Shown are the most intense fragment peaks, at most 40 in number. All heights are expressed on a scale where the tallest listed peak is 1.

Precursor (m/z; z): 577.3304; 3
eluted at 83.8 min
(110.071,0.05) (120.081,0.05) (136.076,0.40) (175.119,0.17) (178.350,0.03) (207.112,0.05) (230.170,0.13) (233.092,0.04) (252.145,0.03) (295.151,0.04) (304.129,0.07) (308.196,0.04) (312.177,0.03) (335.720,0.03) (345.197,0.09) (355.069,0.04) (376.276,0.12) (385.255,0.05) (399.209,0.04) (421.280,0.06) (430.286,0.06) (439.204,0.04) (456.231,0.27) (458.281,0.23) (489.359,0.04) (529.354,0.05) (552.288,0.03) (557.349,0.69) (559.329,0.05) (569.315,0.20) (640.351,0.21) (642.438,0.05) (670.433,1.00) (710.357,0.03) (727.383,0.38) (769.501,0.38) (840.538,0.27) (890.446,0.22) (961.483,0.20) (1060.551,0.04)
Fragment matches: 670.433 = b4 | 557.349 = b3 | 136.076 = Imm-Y | 727.383 = y7 | 769.501 = b5 | 456.231 = y4 | 840.538 = b6 | 458.281 = b2 | 890.446 = y8 | 640.351 = y6 | 961.483 = y9 | 569.315 = y5 | 175.119 = y1 | 230.170 = whole tag | 345.197 = b1 | 430.286 = a2 | 110.071 = Imm-H | 642.438 = a4 | 529.354 = a3 | 295.151 = y2-NH3 | 439.204 = y4-NH3 | 399.209 = y3 | 1060.551 = y10 | 312.177 = y2 | 710.357 = y7-NH3 | 552.288 = y5-NH3
Shortlist:
1. (tmt)-DIVLVAYSALGSHR [confident]
Modifications: a TMT 6/10/11-plex tag on the N-terminus
Intensity explained: 88%
Cleavages seen: 13 of 13
Neutral mass: 1728.969 Da
Residues the ladder does not order: none

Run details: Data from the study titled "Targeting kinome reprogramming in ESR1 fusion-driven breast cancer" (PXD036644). Species listed for the study: Homo sapiens and Mus musculus. Sample conditions: material: patient-derived xenograft tumor; clinical group: ER-positive breast cancer; fraction: 05. Proteolytic enzyme: trypsin. Spectra were acquired by HCD fragmentation; the instrument was LTQ Orbitrap.